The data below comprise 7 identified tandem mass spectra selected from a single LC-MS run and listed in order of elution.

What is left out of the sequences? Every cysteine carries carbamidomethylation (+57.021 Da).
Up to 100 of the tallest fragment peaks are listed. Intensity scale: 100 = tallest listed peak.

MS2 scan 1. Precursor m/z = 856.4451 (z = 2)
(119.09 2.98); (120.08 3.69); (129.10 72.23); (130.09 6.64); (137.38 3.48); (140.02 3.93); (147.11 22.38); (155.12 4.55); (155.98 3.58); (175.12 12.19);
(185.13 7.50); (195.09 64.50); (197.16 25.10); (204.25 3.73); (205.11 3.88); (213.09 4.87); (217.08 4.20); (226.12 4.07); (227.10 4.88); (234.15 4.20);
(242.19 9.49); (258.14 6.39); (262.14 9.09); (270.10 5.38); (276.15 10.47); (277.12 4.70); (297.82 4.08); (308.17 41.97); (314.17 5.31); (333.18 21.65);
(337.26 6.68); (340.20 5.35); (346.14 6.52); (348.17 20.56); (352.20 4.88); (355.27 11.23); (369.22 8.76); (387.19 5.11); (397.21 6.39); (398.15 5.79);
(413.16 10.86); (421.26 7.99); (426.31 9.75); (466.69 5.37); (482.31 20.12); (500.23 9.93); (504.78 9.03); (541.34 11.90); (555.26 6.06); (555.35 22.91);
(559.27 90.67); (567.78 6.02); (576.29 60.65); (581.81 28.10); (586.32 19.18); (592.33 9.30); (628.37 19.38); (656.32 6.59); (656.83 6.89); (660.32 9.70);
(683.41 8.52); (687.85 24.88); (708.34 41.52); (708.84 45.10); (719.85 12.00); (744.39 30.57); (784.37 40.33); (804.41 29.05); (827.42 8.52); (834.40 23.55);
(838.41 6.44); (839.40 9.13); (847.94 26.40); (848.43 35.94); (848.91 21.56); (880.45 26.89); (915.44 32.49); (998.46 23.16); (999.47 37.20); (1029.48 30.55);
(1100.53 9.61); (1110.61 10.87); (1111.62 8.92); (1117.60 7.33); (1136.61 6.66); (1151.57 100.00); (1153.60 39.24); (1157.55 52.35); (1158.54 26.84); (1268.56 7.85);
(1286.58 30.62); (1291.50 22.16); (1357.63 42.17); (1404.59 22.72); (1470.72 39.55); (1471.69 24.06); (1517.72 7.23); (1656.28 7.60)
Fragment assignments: 129.10 y1-H2O, 130.09 y1-NH3, 147.11 y1, 242.19 b2, 262.14 y2, 314.17 int(IAE), 333.18 y3, 337.26 b3-H2O, 355.27 b3, 397.21 int(PTTP), 413.16 int(PEAD), 426.31 b4, 555.35 b5, 559.27 y5, 660.32 y6, 683.41 b7, 847.94 prec-NH3^2+, 915.44 y9, 1029.48 y10, 1100.53 y11, 1136.61 b12-NH3, 1153.60 b12, 1157.55 y12, 1268.56 y13-H2O, 1286.58 y13, 1357.63 y14, 1470.72 y15
Likeliest peptide: KIIAEGANGPTTPEADK
Certainty: very high, 99%
Modified residues: none
Calculated mass: 1710.8788 Da
Order not fixed by the main ion series: K1-I2, G9-T11, P13-E14

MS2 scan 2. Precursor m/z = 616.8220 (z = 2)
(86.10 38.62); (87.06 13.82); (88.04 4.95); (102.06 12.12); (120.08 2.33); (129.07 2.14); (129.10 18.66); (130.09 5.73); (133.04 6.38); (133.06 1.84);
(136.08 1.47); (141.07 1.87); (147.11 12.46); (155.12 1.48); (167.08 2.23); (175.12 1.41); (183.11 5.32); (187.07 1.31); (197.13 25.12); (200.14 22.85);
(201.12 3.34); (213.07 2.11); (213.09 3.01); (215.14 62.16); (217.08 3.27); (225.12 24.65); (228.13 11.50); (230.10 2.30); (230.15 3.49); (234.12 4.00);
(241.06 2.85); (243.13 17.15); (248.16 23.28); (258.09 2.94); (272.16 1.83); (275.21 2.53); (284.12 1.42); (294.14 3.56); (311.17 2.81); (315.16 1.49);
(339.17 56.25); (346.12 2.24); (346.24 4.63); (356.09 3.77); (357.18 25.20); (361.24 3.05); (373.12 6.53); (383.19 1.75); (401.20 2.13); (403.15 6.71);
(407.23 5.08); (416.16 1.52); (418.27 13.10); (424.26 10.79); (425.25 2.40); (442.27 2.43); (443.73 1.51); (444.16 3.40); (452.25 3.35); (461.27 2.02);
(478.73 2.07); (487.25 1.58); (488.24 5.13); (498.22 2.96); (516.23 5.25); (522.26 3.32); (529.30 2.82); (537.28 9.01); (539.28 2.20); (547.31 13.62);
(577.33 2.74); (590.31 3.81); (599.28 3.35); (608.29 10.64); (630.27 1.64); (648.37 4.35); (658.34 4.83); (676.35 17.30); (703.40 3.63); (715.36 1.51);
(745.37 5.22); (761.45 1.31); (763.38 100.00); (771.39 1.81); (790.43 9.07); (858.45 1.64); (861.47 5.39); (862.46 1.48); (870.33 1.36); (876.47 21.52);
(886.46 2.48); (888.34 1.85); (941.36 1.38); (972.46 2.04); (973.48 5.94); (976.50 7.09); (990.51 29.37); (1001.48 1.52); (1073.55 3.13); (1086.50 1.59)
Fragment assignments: 86.10 imm L/I, 87.06 imm N, 102.06 a1, 129.10 y1-H2O, 130.09 y1-NH3, 147.11 y1, 183.11 int(IS-H2O), 187.07 int(EG), 200.14 int(LN-CO), 201.12 int(IS), 215.14 a2, 217.08 int(SE), 225.12 b2-H2O, 228.13 int(LN), 230.15 y2-H2O, 243.13 b2, 248.16 y2, 272.16 int(GIT), 315.16 int(NIS), 339.17 b3-H2O, 346.12 int(SEE), 357.18 b3, 361.24 y3, 401.20 int(EGIT), 403.15 int(SEEG), 418.27 y4, 452.25 b4-H2O, 487.25 y9-NH3^2+, 529.30 y5-H2O, 539.28 b5-H2O, 547.31 y5, 658.34 y6-H2O, 676.35 y6, 745.37 y7-H2O, 763.38 y7, 858.45 y8-H2O, 876.47 y8, 973.48 y9-NH3, 990.51 y9
Likeliest peptide: ELNISEEGITK
Certainty: very high, 99%
Modified residues: none
Calculated mass: 1231.6296 Da
Protein match: Nucleolar transcription factor 1 (UBTF, P17480)
Location: 269-279
Organism: Homo sapiens
Order not fixed by the main ion series: E1-L2

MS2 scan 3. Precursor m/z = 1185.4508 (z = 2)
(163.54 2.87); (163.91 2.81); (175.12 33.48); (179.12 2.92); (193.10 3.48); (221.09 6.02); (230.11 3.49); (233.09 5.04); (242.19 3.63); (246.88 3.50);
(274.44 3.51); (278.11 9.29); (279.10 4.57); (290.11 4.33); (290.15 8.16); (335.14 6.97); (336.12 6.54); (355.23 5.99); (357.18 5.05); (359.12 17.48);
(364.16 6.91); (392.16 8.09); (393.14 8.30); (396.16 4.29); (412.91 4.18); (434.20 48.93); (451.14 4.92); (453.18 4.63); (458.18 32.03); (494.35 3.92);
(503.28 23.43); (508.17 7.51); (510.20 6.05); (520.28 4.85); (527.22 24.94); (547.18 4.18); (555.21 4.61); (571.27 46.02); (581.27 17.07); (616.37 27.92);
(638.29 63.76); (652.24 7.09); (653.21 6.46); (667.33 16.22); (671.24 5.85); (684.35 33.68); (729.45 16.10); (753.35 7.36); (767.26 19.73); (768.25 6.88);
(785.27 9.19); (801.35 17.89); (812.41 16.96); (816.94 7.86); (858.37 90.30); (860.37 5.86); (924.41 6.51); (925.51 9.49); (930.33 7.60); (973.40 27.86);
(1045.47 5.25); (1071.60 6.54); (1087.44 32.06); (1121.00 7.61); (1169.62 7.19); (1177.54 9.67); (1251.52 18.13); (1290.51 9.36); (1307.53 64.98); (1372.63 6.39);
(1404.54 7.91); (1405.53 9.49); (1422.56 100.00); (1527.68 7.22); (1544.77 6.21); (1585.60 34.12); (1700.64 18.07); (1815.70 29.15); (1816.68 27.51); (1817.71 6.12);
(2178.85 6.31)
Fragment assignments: 175.12 y1, 193.10 int(GY-CO), 221.09 int(GY), 278.11 b3, 279.10 int(YD), 290.15 y2, 335.14 b4, 336.12 int(GYD), 364.16 a5, 392.16 b5, 393.14 int(YND), 434.20 y4, 581.27 y5, 638.29 y6, 652.24 b7-H2O, 767.26 b8-H2O, 785.27 b8, 801.35 y7, 858.37 y8, 930.33 b9-H2O, 973.40 y9, 1087.44 y10, 1290.51 y12-NH3, 1307.53 y12, 1404.54 y13-H2O, 1405.53 y13-NH3, 1422.56 y13, 1585.60 y14, 1700.64 y15
Likeliest peptide: GGYGGYDDYN[Deamidated]GYNDGYGFGSDR
Certainty: very high, 99%
Modified residues: deamidation on N10
Calculated mass: 2368.8781 Da
Protein match: Heterogeneous nuclear ribonucleoprotein H (HNRNPH1, P31943)
Location: 238-259
Organism: Homo sapiens
Order not fixed by the main ion series: G1-Y3, Y6-D7, G11-Y12, G19-S20

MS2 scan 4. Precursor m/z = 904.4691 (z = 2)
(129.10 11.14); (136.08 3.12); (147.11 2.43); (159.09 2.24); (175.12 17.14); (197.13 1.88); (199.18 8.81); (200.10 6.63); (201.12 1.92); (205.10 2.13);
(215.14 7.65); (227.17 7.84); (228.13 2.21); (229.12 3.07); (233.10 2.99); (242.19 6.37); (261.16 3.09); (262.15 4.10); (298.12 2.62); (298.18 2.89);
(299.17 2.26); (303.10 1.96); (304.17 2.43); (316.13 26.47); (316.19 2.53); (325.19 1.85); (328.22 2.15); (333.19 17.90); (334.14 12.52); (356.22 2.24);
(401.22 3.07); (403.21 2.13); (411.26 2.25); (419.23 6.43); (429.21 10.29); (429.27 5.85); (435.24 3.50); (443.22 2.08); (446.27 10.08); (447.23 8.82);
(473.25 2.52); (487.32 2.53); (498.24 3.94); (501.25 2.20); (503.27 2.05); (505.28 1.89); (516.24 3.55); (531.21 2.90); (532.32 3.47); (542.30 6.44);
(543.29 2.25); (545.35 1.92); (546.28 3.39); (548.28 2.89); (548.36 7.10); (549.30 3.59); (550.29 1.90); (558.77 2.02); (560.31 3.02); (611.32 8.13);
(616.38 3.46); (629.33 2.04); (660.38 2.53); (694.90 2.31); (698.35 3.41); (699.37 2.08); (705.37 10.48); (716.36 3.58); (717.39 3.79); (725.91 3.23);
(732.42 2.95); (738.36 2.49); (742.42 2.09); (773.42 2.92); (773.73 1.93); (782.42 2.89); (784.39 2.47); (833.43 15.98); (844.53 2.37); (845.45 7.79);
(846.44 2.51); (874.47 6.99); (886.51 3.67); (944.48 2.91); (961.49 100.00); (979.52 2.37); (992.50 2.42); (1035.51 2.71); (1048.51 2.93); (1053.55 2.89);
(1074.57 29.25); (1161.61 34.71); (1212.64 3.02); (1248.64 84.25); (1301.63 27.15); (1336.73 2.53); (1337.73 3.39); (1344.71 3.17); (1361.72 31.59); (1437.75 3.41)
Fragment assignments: 175.12 y1, 197.13 int(TL-H2O), 199.18 int(LL-CO), 200.10 int(AQ), 201.12 int(LS), 205.10 a2, 215.14 int(TL), 227.17 int(LL), 233.10 b2, 262.15 y2, 298.18 int(TTL-H2O), 316.13 b3-H2O, 316.19 int(TTL), 328.22 int(TLL), 333.19 y3, 334.14 b3, 419.23 a4, 429.21 b4-H2O, 429.27 int(TTLL), 446.27 y4, 447.23 b4, 501.25 int(QCVI), 532.32 a5, 542.30 b5-H2O, 560.31 b5, 629.33 b6-H2O, 705.37 y6, 716.36 b7-H2O, 833.43 y7, 961.49 y9, 1074.57 y10, 1161.61 y11, 1248.64 y12, 1361.72 y13
Likeliest peptide: MTTLLSSLGAQCVIASR
Certainty: high, 90%
Modified residues: only the fixed ones
Calculated mass: 1806.9332 Da
Protein match: 2,4-dienoyl-CoA reductase [(3E)-enoyl-CoA-producing], mitochondrial (DECR1, Q16698)
Location: 75-91
Organism: Homo sapiens
Order not fixed by the main ion series: M1-T2, G9-A10, C12-V13

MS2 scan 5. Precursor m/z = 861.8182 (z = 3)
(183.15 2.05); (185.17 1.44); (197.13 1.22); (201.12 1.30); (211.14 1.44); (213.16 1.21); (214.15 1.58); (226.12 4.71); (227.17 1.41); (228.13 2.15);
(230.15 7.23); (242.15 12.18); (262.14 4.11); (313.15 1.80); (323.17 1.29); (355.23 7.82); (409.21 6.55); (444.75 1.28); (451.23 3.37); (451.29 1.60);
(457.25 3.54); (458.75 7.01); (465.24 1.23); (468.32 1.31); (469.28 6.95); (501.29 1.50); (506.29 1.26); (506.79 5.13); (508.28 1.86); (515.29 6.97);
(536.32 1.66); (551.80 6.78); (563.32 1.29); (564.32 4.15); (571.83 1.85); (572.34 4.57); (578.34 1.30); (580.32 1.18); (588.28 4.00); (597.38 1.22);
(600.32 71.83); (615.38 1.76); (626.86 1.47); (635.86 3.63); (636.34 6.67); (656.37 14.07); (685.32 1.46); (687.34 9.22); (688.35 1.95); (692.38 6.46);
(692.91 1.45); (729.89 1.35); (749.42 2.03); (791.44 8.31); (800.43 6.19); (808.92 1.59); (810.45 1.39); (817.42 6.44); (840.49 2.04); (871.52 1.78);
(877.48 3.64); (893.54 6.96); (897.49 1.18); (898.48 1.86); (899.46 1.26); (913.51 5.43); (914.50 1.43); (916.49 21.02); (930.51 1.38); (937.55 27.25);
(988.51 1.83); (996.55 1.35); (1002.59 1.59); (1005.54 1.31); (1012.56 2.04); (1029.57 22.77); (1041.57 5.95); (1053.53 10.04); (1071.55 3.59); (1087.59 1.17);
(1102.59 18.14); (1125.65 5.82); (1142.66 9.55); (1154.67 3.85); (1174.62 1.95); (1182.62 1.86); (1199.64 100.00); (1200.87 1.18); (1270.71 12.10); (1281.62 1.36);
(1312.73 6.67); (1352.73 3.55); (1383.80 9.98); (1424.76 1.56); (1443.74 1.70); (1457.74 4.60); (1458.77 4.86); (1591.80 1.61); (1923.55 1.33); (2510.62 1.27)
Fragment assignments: 183.15 int(LP-CO), 185.17 int(VI-CO), 211.14 int(LP), 213.16 int(VI), 214.15 int(LQ-CO), 226.12 int(PQ), 227.17 int(IL), 228.13 b4^2+, 230.15 b2, 242.15 int(LQ), 262.14 y2, 313.15 int(PQS), 323.17 int(PPQ), 355.23 int(ILQ), 409.21 y3, 451.23 int(PPQQ), 458.75 b8^2+, 468.32 int(ILQL), 506.29 b9-H2O^2+, 506.79 b9-H2O^2+ isotope, 508.28 y4, 515.29 b9^2+, 551.80 y10^2+, 563.32 b10-NH3^2+, 564.32 int(PPQQL), 571.83 b10^2+, 572.34 b10^2+ isotope, 588.28 int(PQSFQ), 600.32 y11^2+, 626.86 b11-H2O^2+, 635.86 b11^2+, 636.34 y6, 687.34 int(PQSFQV), 749.42 y7, 817.42 b7, 877.48 y8, 898.48 b8-H2O, 899.46 b8-NH3, 916.49 b8, 988.51 y9-NH3, 1005.54 y9, 1029.57 b9, 1102.59 y10, 1142.66 b10, 1182.62 y11-NH3, 1199.64 y11, 1270.71 b11, 1312.73 y12, 1383.80 b12
Likeliest peptide: TKPQSFQVILQLPPQQLGAVFDK as its M+1 isotope
Certainty: high, 90%
Modified residues: none
Calculated mass: 2581.4268 Da
Protein match: Symplekin (SYMPK, Q92797)
Location: 1045-1067
Organism: Homo sapiens
Order not fixed by the main ion series: T1-K2, P3-Q4, S5-Q7, G18-A19, D22-K23

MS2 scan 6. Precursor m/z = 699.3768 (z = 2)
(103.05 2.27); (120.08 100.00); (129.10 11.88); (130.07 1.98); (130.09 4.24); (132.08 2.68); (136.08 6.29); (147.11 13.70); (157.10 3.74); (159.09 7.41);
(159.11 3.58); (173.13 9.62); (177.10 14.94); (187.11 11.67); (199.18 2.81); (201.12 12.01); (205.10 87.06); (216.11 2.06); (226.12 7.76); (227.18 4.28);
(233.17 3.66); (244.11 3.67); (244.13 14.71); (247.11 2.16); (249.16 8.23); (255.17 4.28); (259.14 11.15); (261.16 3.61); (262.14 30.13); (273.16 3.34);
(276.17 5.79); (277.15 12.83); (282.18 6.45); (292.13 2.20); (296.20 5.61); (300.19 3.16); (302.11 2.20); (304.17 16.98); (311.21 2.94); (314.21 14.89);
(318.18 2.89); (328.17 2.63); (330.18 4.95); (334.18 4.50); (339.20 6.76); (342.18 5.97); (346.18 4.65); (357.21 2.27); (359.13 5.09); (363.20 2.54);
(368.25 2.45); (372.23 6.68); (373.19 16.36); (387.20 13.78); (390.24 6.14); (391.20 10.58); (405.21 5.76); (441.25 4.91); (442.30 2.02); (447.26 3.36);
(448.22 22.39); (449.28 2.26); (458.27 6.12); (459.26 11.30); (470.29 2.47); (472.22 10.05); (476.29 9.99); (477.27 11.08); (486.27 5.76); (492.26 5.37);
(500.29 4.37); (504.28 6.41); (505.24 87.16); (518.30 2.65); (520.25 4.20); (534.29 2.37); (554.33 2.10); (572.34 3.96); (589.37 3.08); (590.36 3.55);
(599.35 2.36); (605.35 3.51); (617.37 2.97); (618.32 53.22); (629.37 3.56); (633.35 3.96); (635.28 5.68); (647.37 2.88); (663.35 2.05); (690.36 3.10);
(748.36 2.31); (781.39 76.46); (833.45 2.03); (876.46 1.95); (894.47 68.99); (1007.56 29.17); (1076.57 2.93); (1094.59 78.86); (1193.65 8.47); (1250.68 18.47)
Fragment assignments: 120.08 imm F, 129.10 y1-H2O, 130.09 y1-NH3, 136.08 imm Y, 147.11 y1, 157.10 int(GV), 159.09 imm W, 159.11 int(VS-CO), 173.13 int(SL-CO), 177.10 a2, 187.11 int(VS), 199.18 int(LL-CO), 201.12 int(SL), 205.10 b2, 216.11 int(GW-CO), 227.18 int(LL), 244.11 int(GW), 244.13 y2-H2O, 249.16 int(LY-CO), 262.14 y2, 276.17 a3, 277.15 int(LY), 282.18 int(VSL-H2O), 296.20 int(SLL-H2O), 300.19 int(VSL), 302.11 int(WD), 304.17 b3, 314.21 int(SLL), 334.18 int(YIG), 357.21 int(GVSL), 359.13 int(GWD), 363.20 a4, 373.19 b4-H2O, 390.24 int(LLY), 391.20 b4, 447.26 int(LYIG), 448.22 y3, 472.22 int(IGWD), 476.29 a5, 477.27 int(SLLY), 486.27 b5-H2O, 504.28 b5, 505.24 y4, 520.25 int(YIGW), 589.37 a6, 599.35 b6-H2O, 617.37 b6, 618.32 y5, 781.39 y6, 876.46 y7-H2O, 894.47 y7, 1007.56 y8, 1076.57 y9-H2O, 1094.59 y9, 1193.65 y10, 1250.68 y11
Likeliest peptide: FGVSLLYIGWDK
Certainty: very high, 99%
Modified residues: none
Calculated mass: 1396.7391 Da
Protein match: Proteasome subunit alpha type-4 (PSMA4, P25789)
Location: 130-141
Organism: Homo sapiens
Order not fixed by the main ion series: none

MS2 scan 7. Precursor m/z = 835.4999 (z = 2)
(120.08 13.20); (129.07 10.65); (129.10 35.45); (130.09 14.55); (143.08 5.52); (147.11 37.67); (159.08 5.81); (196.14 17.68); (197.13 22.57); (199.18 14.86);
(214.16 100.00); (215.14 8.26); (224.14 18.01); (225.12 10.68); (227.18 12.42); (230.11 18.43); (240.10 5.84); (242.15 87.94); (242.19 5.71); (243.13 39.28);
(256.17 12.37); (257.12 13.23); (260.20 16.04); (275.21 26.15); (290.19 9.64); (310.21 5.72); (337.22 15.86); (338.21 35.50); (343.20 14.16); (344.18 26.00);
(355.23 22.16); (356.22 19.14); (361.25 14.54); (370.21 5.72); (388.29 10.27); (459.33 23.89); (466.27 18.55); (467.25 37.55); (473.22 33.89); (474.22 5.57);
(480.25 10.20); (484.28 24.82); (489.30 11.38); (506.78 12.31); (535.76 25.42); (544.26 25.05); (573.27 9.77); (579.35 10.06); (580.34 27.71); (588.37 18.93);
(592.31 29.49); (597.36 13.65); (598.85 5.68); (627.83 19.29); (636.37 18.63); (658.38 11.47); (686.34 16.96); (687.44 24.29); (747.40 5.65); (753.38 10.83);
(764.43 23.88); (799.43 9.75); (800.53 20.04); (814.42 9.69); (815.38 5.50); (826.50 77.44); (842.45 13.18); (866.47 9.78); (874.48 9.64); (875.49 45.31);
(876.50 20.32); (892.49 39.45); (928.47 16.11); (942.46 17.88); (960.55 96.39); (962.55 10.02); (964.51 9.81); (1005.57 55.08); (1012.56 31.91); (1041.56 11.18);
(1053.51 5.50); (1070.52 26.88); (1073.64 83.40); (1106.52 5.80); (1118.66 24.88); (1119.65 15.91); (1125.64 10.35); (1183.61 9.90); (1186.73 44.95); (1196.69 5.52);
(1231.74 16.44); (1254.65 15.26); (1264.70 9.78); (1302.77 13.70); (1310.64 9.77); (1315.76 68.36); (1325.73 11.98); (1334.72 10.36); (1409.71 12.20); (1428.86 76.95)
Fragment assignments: 129.10 y1-H2O, 130.09 y1-NH3, 147.11 y1, 199.18 int(II-CO), 214.16 a2, 215.14 int(IE-CO), 224.14 b2-H2O, 225.12 b2-NH3, 227.18 int(II), 242.15 b2, 242.19 int(LK), 243.13 int(IE), 275.21 y2, 337.22 b3-H2O, 338.21 b3-NH3, 355.23 b3, 356.22 int(IIE), 388.29 y3, 459.33 y4, 466.27 b4-H2O, 467.25 b4-NH3, 484.28 b4, 579.35 b5-H2O, 580.34 b5-NH3, 588.37 y5, 597.36 b5, 658.38 y11^2+, 687.44 y6, 800.53 y7, 826.50 prec-H2O^2+, 960.55 y8, 1073.64 y9, 1186.73 y10, 1264.70 b11-H2O, 1315.76 y11, 1428.86 y12
Likeliest peptide: QIIELLCIVEALKK
Certainty: very high, 99%
Modified residues: only the fixed ones
Calculated mass: 1668.9848 Da
Protein match: CD2-associated protein (CD2AP, Q9Y5K6)
Location: 589-602
Organism: Homo sapiens
Order not fixed by the main ion series: Q1-I2

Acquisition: The sample was taken from Homo sapiens. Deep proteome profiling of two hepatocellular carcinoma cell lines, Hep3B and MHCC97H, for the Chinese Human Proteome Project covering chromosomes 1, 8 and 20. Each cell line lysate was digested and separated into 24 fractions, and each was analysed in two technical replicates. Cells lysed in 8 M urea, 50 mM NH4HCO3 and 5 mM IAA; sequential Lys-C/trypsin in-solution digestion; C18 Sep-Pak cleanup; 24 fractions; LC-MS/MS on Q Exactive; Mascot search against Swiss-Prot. Conditions of this sample: run type: fraction series; strain: Hep3B; material: cells; health: hepatocellular carcinoma; method: Q Exactive, data-dependent LC-MS/MS; fraction: fraction 20. Ion dissociation was performed by HCD.